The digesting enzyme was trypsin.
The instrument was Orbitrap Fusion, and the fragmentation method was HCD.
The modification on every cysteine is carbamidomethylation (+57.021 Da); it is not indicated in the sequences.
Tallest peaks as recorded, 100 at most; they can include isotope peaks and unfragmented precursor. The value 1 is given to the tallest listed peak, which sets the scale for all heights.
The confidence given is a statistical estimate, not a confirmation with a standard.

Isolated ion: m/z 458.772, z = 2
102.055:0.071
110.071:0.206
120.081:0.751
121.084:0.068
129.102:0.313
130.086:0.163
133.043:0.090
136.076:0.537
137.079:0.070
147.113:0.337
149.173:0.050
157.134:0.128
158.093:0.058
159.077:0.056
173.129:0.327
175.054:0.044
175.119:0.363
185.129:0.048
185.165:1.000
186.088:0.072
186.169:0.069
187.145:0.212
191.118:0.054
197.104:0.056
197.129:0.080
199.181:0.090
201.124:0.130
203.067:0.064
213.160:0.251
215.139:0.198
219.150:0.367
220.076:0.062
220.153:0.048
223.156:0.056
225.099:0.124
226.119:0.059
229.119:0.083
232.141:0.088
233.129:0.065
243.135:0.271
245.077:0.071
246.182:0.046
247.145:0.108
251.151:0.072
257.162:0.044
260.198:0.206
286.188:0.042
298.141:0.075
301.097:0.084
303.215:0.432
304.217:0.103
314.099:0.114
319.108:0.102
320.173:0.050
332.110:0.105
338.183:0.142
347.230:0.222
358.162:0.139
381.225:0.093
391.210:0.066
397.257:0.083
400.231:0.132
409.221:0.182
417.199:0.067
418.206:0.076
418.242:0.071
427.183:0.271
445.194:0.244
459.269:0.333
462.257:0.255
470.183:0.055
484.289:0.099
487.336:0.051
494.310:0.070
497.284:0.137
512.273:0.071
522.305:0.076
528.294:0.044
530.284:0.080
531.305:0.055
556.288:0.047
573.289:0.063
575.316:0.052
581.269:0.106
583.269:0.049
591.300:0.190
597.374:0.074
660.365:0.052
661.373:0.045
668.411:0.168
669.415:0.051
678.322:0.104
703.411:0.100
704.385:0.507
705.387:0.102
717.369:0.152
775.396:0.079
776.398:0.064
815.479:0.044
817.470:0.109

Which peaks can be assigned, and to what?
102.055 -> immonium E, 129.102 -> y1-H2O, 130.086 -> y1-NH3, 147.113 -> y1, 185.165 -> a2, 186.169 -> a2 isotope, 213.160 -> b2, 260.198 -> y2, 314.099 -> int. EDS-H2O, 332.110 -> int. EDS, 347.230 -> y3, 358.162 -> int. LED, 400.231 -> y7-H2O^2+, 445.194 -> int. LEDS, 462.257 -> y4, 573.289 -> y5-H2O, 591.300 -> y5, 704.385 -> y6, 705.387 -> y6 isotope, 817.470 -> y7

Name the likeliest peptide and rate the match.
VILEDSIK - secure, 99%
Probably mixed in: CSALYDEIDKR/3 at m/z 457.22, with 175.119 -> y1, 303.215 -> y2, 319.108 -> b3, 418.242 -> y3, 660.365 -> y5, 775.396 -> y6